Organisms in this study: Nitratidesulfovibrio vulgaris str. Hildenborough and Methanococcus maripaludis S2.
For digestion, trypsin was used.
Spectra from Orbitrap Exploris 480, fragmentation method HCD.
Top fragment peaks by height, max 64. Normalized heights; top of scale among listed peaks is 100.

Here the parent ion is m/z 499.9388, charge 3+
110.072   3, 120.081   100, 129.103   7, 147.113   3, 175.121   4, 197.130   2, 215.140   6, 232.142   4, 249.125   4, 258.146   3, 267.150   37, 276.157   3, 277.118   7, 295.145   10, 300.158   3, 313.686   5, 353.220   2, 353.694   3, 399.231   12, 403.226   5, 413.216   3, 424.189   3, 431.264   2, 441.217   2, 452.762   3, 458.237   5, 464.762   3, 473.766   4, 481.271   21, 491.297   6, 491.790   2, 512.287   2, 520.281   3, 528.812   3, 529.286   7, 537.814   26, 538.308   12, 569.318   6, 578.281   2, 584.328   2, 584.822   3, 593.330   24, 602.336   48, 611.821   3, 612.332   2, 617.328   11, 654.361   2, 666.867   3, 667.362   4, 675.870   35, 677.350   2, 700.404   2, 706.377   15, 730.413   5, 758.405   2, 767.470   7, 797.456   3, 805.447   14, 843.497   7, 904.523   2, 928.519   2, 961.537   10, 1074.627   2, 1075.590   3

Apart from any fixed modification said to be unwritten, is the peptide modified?
Nope.

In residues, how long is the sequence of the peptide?
Length: 12 residues.

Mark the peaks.
110.072,Imm-H
120.081,Imm-F
129.103,y1-H2O
147.113,y1
249.125,internal FE-CO
258.146,y2-H2O
267.150,a2
276.157,y2
277.118,internal FE
295.145,b2
300.158,internal ELG
353.694,y5²⁺
403.226,y6²⁺
413.216,y3
424.189,b3
452.762,y7²⁺
481.271,y8²⁺
528.812,y9-H2O²⁺
537.814,y9²⁺
569.318,y4
593.330,y10-H2O²⁺
602.336,y10²⁺
666.867,y11-H2O²⁺
667.362,y11-NH3²⁺
675.870,y11²⁺
706.377,y5
805.447,y6
904.523,y7
961.537,y8
1074.627,y9

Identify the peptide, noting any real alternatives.
FFELGVVHRHEK
Certainty: firm, 99%
Competing matches: none in contention